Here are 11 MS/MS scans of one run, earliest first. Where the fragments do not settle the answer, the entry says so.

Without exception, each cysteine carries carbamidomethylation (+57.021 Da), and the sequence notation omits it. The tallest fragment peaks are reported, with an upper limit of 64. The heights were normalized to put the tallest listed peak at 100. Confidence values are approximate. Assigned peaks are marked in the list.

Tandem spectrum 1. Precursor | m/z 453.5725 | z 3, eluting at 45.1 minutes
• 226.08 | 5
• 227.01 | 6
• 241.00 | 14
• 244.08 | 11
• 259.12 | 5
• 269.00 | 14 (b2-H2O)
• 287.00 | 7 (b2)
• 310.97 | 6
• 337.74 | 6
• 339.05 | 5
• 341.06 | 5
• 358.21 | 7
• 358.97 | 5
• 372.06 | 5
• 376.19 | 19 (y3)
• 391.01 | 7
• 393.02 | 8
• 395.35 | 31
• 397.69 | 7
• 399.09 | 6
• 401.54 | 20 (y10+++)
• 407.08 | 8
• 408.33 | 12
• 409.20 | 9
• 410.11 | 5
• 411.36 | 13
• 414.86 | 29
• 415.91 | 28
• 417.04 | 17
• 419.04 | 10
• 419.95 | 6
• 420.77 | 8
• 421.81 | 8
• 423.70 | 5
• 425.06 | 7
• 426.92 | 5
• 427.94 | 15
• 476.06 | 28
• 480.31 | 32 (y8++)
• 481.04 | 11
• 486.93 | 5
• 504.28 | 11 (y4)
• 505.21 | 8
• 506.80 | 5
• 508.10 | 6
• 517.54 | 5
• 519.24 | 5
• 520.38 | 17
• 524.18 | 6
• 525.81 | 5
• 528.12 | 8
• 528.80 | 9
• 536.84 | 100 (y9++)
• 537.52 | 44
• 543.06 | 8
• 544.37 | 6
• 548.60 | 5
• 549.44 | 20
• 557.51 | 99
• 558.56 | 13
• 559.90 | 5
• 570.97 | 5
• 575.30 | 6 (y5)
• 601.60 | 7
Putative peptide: [+42.0106]-DELERVAKSNR
Assignment confidence: medium, 75%
Other contenders: nothing close

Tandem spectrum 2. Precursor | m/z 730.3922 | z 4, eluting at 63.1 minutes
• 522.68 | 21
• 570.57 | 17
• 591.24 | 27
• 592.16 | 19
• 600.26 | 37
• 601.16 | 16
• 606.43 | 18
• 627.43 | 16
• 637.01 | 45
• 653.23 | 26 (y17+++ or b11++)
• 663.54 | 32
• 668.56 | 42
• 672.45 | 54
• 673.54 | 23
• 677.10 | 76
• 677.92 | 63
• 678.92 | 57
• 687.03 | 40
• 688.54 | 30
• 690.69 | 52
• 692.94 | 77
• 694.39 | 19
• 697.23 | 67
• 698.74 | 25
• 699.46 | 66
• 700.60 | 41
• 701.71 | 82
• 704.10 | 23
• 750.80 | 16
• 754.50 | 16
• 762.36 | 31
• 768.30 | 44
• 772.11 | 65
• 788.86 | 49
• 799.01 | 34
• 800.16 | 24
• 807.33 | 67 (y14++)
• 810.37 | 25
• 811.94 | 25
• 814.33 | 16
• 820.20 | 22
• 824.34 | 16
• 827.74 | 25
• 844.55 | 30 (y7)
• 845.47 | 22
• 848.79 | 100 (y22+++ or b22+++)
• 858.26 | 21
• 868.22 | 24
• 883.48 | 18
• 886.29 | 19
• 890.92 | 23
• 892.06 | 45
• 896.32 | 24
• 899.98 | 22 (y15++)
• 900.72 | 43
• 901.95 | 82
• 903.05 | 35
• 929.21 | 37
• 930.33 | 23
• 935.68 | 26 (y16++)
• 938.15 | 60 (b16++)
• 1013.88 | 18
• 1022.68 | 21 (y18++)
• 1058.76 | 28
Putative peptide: DVCNKWASSAWAKKLEAKKVRSQLN as its M+1 isotope
Assignment confidence: fairly high, 95%
Other contenders: nothing close

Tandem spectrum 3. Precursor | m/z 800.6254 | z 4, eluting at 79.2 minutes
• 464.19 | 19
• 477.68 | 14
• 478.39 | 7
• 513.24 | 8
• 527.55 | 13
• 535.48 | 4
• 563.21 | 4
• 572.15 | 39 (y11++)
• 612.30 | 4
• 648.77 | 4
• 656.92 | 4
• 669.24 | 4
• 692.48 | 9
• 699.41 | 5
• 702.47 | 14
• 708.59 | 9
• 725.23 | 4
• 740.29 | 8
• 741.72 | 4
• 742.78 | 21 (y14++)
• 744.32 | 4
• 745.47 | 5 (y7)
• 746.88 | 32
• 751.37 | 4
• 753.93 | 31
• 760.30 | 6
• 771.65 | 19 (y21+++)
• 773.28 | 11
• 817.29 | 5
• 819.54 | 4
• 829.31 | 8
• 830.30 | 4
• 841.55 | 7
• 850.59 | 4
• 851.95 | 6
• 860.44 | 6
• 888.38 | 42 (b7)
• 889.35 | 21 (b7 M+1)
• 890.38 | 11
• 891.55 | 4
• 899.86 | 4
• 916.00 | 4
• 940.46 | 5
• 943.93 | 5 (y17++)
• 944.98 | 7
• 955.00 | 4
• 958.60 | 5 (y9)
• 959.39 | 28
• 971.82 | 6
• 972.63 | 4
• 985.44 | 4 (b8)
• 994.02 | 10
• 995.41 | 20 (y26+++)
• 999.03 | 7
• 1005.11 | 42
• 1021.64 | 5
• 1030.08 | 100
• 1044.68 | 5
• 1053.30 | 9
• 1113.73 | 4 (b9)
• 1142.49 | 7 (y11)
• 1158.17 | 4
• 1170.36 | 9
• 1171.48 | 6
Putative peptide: DTVMRWVPKAEWGCPEDPSGRYQAGHVA
Assignment confidence: fairly high, 90%
Other contenders: nothing close

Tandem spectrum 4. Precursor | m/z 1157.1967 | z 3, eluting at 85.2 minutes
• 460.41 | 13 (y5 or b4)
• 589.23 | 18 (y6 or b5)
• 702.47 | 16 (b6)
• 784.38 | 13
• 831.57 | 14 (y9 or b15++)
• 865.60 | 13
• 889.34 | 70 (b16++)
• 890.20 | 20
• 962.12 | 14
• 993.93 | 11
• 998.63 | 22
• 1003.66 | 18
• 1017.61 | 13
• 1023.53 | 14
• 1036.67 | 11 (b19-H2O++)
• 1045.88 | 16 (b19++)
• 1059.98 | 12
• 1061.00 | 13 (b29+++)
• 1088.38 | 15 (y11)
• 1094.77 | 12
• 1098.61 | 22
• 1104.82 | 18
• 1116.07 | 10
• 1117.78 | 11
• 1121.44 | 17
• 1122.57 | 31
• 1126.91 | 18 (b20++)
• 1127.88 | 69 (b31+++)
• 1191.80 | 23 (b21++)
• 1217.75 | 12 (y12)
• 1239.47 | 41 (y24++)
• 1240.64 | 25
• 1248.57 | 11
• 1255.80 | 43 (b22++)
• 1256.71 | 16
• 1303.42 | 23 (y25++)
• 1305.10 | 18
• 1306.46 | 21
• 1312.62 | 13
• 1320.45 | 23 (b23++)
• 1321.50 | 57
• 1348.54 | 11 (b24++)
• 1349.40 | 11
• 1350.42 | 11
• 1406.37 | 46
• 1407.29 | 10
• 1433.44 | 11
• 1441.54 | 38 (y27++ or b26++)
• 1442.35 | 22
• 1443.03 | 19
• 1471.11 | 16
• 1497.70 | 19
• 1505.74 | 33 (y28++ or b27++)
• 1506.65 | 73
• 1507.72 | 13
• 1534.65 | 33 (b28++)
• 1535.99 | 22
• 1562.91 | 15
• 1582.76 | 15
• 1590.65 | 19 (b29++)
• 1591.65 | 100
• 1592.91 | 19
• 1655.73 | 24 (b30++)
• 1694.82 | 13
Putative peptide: DACIEIYKPISGRASDPESYEQEGNAEGIEAA
Assignment confidence: high, 99%
Other contenders: nothing close

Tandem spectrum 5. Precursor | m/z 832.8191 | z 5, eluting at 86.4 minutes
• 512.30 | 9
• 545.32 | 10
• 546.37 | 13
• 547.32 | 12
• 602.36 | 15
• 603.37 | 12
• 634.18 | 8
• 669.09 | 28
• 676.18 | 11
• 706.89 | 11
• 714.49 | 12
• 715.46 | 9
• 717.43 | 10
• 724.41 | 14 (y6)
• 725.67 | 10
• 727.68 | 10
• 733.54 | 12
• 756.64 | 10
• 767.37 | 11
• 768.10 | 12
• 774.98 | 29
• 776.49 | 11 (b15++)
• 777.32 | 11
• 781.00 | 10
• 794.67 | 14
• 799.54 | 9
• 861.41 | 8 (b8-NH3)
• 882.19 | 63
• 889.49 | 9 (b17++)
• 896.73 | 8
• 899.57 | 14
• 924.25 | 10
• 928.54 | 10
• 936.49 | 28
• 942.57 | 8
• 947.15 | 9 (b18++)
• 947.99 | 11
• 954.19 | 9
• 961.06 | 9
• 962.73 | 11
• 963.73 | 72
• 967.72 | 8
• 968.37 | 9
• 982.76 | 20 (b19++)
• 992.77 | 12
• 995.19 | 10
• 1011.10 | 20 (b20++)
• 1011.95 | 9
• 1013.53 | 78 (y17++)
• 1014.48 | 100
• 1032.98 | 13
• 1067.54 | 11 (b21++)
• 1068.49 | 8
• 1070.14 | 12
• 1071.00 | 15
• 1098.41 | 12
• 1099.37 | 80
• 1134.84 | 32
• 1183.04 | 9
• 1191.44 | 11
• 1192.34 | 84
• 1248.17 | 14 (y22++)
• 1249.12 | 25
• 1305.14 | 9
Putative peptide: DKKNGAYTGENSAQSLIDAGITYTLTGHSERRTIFKES as its M+1 isotope
Assignment confidence: very low, 20%
Other contenders: DKKNGAYTGENSAQSLIDAGITYTLTGHSERR[+0.9840]TIFKES (very low, 10%); DKKNGAYTGENSAQSLIDAGITYTLTGHSER[+0.9840]RTIFKES (very low, 10%)

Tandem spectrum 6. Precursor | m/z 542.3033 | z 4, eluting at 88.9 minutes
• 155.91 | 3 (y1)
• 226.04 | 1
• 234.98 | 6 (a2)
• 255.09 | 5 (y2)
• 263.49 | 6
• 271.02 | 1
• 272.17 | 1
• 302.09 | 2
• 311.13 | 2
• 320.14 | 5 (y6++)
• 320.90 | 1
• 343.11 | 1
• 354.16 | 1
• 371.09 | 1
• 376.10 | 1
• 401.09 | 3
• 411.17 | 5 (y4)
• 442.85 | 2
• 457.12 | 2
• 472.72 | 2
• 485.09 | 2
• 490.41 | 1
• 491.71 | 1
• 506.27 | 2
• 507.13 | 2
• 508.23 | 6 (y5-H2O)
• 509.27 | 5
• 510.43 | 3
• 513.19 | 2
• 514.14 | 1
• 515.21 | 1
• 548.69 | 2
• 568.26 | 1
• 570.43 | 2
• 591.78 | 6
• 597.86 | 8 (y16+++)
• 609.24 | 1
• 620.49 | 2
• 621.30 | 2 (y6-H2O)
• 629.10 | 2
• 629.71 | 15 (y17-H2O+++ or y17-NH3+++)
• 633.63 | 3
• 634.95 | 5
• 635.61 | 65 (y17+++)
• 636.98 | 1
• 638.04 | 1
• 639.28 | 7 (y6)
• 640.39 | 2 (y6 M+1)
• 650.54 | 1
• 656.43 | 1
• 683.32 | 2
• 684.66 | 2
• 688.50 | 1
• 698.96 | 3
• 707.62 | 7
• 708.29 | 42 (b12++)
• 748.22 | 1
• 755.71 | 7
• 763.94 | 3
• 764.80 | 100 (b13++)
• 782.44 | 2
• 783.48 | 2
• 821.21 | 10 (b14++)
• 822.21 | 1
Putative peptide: DFLEQSKTRPLVLIN[+0.9840]GVVH
Assignment confidence: medium, 80%
Other contenders: nothing close

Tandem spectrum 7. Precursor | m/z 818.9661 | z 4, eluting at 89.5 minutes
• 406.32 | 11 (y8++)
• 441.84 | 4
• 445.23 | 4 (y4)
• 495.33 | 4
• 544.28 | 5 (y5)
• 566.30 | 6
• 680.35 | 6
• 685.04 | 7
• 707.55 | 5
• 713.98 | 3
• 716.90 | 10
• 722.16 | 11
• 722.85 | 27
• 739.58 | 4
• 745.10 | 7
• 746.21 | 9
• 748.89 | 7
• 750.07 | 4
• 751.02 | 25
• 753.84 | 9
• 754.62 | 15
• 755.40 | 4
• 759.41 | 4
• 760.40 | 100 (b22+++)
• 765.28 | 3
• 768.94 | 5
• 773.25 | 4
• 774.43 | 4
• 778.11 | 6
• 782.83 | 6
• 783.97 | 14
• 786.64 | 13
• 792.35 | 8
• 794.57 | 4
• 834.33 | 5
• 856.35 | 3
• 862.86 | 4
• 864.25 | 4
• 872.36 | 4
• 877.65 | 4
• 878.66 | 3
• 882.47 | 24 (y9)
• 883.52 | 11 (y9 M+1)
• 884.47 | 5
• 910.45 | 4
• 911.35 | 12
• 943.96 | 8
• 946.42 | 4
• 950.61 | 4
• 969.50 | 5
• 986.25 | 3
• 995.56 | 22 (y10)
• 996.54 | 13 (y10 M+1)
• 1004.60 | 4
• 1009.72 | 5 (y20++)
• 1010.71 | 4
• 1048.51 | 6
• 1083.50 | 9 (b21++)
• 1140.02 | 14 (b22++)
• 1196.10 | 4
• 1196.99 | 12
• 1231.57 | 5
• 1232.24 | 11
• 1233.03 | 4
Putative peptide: [+26.0157]-DGDKTKWGGKGVLKAVGNVNNIIAPAVVKANL
Assignment confidence: very low, 35%
Other contenders: nothing close

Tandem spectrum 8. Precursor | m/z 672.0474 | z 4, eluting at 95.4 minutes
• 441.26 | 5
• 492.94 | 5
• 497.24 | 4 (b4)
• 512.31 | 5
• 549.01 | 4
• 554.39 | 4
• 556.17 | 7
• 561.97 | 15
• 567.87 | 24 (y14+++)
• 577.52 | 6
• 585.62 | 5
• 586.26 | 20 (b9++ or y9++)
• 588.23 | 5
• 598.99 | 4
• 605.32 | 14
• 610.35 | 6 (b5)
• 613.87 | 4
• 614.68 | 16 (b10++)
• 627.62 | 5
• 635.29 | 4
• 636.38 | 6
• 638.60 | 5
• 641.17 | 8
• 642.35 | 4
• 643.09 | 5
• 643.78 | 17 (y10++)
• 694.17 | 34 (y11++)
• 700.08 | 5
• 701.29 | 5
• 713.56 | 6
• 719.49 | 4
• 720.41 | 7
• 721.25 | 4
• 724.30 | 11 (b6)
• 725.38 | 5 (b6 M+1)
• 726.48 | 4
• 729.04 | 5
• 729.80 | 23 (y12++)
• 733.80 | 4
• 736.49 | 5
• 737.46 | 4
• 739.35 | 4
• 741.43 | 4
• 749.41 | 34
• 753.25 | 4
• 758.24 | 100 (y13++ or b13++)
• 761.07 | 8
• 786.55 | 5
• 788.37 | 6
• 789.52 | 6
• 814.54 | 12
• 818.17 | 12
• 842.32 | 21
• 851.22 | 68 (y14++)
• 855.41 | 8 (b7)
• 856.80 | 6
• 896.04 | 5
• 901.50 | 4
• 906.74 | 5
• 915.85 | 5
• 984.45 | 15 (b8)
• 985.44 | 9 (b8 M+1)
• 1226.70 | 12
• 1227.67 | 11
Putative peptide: DHMLINMEWGATDFSCLHSTRY as its M+1 isotope
Assignment confidence: high, 98%
Other contenders: nothing close

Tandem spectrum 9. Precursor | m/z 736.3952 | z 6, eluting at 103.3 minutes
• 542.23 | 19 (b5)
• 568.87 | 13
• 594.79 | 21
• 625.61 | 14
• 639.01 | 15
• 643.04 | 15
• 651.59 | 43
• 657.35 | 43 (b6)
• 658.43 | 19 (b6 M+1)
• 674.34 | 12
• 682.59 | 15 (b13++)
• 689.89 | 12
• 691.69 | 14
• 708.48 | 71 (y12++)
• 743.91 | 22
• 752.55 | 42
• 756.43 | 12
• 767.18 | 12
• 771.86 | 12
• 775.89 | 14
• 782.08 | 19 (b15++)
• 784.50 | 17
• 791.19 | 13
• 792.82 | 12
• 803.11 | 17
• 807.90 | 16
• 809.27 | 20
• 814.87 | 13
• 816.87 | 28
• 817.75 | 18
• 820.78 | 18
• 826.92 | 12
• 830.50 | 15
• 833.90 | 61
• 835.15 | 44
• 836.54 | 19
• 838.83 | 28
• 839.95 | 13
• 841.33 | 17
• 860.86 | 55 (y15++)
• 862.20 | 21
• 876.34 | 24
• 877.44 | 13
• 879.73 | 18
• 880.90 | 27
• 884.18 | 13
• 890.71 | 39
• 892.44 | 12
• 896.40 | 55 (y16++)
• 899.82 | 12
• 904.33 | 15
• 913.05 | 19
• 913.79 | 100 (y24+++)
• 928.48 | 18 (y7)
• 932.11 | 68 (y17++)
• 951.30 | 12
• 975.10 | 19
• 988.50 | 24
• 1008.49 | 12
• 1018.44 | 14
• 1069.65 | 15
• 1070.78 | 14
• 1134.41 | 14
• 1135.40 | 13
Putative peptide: DQKAVDAKLLPAIKAIPNMKEYLAASFALSN[+0.9840]GDRPHLMKF
Assignment confidence: low, 40%
Other contenders: nothing close

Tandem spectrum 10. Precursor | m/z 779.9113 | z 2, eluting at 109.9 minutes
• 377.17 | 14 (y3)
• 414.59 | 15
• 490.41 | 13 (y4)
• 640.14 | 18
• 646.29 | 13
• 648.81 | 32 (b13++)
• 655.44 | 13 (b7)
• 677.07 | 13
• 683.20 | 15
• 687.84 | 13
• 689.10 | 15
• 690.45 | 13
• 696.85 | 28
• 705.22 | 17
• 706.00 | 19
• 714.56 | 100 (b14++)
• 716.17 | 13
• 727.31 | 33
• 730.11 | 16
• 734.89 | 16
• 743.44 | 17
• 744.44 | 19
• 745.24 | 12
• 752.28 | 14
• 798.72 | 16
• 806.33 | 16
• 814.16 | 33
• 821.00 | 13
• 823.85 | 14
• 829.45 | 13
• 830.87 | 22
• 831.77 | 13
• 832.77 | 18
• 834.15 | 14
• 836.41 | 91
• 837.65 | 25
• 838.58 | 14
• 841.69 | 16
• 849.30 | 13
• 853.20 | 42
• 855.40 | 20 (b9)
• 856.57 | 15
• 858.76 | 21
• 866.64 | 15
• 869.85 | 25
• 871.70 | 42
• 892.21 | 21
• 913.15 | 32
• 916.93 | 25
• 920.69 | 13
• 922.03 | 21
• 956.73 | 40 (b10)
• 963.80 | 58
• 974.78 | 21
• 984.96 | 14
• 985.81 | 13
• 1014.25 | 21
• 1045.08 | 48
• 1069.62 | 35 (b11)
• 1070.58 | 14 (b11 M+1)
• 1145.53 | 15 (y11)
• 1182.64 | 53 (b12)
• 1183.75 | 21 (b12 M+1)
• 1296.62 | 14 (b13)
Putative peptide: DAKVGPSEATLLNML
Assignment confidence: high, 99%
Other contenders: nothing close

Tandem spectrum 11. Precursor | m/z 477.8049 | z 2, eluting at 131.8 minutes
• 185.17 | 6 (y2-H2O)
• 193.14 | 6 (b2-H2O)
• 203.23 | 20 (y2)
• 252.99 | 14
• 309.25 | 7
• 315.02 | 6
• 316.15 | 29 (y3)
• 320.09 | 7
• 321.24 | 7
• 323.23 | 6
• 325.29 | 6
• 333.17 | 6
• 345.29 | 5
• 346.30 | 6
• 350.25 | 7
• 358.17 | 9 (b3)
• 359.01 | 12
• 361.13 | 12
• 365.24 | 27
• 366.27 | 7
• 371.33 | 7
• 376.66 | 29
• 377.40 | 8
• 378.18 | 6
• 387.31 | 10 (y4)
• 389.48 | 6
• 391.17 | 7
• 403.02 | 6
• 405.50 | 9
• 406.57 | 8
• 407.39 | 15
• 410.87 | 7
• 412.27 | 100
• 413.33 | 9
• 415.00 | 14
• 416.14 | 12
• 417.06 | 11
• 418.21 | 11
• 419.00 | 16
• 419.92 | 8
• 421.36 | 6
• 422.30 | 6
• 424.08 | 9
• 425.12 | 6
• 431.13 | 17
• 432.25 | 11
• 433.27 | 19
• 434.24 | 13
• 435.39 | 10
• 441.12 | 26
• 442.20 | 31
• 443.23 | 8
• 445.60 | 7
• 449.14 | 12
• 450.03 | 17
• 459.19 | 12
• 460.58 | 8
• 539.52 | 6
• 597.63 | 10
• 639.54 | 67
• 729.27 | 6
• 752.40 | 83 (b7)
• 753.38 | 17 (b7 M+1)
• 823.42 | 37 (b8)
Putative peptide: PLFPLAIAL
Assignment confidence: high, 99%
Other contenders: nothing close

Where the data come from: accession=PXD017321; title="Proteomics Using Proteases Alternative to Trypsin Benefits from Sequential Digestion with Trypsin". Derived from Schizosaccharomyces pombe OY26. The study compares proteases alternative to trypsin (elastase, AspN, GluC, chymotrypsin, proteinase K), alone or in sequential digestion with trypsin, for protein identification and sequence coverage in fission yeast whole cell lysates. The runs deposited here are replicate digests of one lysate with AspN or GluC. Recorded for this sample: strain: oy26; material: whole cell lysate; extract: in-gel digest with AspN. The protease here was Asp-N. Measured on LTQ Orbitrap Elite (CID). Low-resolution MS/MS; allow 0.5 m/z on fragment masses.